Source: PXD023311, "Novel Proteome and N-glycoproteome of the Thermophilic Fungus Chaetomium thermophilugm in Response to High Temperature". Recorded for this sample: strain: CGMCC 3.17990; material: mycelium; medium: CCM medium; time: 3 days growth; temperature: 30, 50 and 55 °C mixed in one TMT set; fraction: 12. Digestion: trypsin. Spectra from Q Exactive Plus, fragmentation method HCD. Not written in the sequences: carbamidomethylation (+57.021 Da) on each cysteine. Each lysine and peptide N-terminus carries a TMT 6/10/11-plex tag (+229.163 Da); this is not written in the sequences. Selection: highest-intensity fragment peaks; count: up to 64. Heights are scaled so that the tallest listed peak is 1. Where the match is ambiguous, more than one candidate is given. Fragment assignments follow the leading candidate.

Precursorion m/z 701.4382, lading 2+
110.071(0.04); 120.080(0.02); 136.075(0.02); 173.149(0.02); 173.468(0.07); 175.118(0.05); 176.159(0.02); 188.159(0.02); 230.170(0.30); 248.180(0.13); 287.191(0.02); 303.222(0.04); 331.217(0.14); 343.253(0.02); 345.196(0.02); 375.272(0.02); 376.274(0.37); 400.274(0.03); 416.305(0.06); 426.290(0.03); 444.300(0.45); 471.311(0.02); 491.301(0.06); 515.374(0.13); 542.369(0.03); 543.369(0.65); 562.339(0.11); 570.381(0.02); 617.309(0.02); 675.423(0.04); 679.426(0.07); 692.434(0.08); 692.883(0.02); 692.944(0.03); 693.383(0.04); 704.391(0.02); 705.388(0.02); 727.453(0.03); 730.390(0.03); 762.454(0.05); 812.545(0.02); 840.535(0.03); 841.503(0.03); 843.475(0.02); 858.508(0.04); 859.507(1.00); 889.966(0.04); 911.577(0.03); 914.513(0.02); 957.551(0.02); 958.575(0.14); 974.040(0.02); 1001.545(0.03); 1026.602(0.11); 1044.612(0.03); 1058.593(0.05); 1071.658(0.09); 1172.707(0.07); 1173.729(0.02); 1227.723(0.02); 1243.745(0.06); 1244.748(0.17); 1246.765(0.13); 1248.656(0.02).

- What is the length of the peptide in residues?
  A total of 9 residues.

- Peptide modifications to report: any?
  No reportable modification.

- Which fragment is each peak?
  y1 376.274
y2 491.301
y3 562.339
y4 675.423
y5 762.454
y6 859.507
y7 958.575
y8 1071.658
b1 331.217
b2 444.300
b3 543.369
b5 727.453
b6 840.535
b7 911.577
b8 1026.602
y6-H2O 841.503
b2-H2O 426.290
a1 303.222
a2 416.305
a3 515.374
a6 812.545
p-H2O++ 692.434
tag ion 230.170

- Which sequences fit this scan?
  TLVPSIADK
Match confidence: very high, 99%

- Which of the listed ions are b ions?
  b1, b2, b3, b5, b6, b7 and b8.

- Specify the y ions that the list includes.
  y1, y2, y3, y4, y5, y6, y7 and y8.